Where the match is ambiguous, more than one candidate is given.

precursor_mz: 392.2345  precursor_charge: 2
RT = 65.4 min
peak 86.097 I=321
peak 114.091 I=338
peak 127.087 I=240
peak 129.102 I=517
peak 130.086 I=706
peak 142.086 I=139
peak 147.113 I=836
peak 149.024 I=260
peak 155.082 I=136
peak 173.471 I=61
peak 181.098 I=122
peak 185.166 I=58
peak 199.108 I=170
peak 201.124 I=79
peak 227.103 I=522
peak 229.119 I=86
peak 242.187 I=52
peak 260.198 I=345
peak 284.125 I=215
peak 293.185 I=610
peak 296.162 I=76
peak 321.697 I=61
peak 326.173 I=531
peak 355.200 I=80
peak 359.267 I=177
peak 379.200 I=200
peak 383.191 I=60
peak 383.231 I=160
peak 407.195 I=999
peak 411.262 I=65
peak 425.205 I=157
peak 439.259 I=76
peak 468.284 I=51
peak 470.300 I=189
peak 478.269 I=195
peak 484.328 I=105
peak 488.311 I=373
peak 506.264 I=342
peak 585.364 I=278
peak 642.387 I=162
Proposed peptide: [Formyl]-LGPEVIK
Conf.: 85%
Calculated monoisotopic mass: 782.4538 Da | Precursor mass error: +0.8 ppm | Bonds covered: 6 of 6 | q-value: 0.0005 | Precursor neutral mass: 782.454 Da | Residues whose order the peaks leave open: none
Fragment ions:
86.10 immonium L/I
114.09 a1+
127.09 int GP-CO
129.10 y1-H2O+
130.09 y1-NH3+
142.09 b1+
147.11 y1+
155.08 int GP
181.10 b2-H2O+
199.11 b2+
201.12 int EV-CO
227.10 int PE
229.12 int EV
242.19 y2-H2O+
260.20 y2+
284.13 int GPE
293.19 y5++
296.16 b3+
321.70 y6++
326.17 int PEV
359.27 y3+
383.23 precursor-H2O++
407.20 b4-H2O+
425.21 b4+
439.26 int PEVI
470.30 y4-H2O+
488.31 y4+
506.26 b5-H2O+
585.36 y5+
642.39 y6+

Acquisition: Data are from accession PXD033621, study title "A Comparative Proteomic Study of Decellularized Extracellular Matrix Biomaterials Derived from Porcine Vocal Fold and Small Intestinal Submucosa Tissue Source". Sampled organism(s): Sus scrofa. Sample details: material: vocal fold; treatment: decellularized. The proteins underwent trypsin digestion. The instrument used was Orbitrap Fusion.